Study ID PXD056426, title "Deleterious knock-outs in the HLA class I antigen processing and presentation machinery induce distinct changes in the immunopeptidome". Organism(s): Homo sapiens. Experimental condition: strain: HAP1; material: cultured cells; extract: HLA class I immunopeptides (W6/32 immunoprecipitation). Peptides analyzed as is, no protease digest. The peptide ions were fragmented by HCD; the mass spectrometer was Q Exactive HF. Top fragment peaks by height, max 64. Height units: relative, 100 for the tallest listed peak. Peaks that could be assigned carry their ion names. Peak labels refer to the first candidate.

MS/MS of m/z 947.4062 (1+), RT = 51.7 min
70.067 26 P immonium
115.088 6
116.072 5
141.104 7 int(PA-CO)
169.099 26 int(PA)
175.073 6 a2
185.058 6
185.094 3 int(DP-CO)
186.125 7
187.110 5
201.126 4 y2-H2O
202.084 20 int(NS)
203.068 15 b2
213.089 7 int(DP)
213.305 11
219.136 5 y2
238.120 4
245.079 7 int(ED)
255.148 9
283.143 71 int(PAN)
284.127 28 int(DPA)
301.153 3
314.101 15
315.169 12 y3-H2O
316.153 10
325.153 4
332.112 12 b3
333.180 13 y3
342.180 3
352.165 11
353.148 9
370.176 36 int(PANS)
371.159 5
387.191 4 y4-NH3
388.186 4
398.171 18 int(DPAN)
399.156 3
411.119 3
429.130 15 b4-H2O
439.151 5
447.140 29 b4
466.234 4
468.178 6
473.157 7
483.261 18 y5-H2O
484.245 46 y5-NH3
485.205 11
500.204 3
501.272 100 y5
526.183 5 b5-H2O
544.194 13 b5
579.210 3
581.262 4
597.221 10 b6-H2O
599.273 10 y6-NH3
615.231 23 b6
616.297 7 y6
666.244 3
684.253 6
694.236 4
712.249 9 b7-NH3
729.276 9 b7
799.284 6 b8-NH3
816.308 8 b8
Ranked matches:
#1 DSEDPANSL (confident, 99%)
Modified residues: none | Monoisotopic mass: 946.3880 Da | Error: +11.6 ppm | Share of listed intensity explained: 78% | Bond coverage: 7 of 8 | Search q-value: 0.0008 | Source protein: Integral membrane protein 2A (ITM2A, O43736) | Organism: Homo sapiens | Order not shown by the fragments: D1-S2